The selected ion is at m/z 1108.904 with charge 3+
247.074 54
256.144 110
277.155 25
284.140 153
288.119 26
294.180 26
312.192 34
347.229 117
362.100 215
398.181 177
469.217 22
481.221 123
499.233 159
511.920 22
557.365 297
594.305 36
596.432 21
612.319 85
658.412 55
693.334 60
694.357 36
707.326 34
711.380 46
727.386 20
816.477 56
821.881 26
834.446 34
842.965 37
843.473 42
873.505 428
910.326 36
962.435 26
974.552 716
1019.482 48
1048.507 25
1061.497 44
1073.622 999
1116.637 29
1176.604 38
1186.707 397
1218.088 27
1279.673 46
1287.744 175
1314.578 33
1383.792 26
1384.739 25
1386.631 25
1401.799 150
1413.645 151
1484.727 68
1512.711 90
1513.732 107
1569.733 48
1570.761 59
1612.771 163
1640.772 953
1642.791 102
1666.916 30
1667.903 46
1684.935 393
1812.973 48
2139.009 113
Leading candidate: DMDYGGRDKYLVVGAPWNTIVTGGTTPITVK (confidence 99%)
PTMs: none | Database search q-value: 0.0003 | From protein: DUF3108 domain-containing protein (NVIE_027780, A0A060HPJ0) | Position in protein: 139-169 | Species: Nitrososphaera viennensis | Order not shown by the fragments: D1-M2, Y4-D8, K9-L11, P16-W17, G24-T25, P27-I28, T29-K31
Fragment annotation:
1073.62  y11
1640.77  b15
974.55  y10
873.51  y9
1186.71  y12
1684.94  y16
557.37  y5
362.10  b3
398.18  internal-PWN
1287.74  y13
1612.77  a15
499.23  internal-PWNT
284.14  internal-PW
1413.65  b12
1401.80  y14
347.23  y3
2139.01  b19
256.14  internal-PW-CO
1512.71  b13
1484.73  a13
816.48  y8
658.41  y6
247.07  b2
1019.48  b18^2
1812.97  y18
1569.73  b14
1667.90  y16-NH3
711.38  internal-PWNTIV
1061.50  b19-NH3^2
843.47  y16^2 M+1
842.97  y16^2
910.33  b8
707.33  b12^2
312.19  internal-TPI
834.45  y16-NH3^2
1314.58  b11
1666.92  y16-H2O
1218.09  b22-NH3^2
294.18  internal-TPI-H2O
1383.79  y14-H2O
277.16  internal-YL
469.22  internal-APWN

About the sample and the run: Source organism: Nitrososphaera viennensis EN76. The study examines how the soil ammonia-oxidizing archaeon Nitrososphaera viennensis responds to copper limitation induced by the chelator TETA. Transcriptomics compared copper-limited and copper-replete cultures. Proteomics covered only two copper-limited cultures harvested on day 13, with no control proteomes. Biomass filtered, bead-beating lysis, TRIzol protein extraction, methanol/acetone wash, in-solution Lys-C/trypsin digestion, desalting; 0.5 µg peptides on EASY-Spray C18, label-free DDA HCD on Q Exactive Plus. Enzyme used for proteolysis: trypsin. MS used: Q Exactive Plus. Processing: isotope clusters collapsed and converted to charge 1; other peaks left as measured.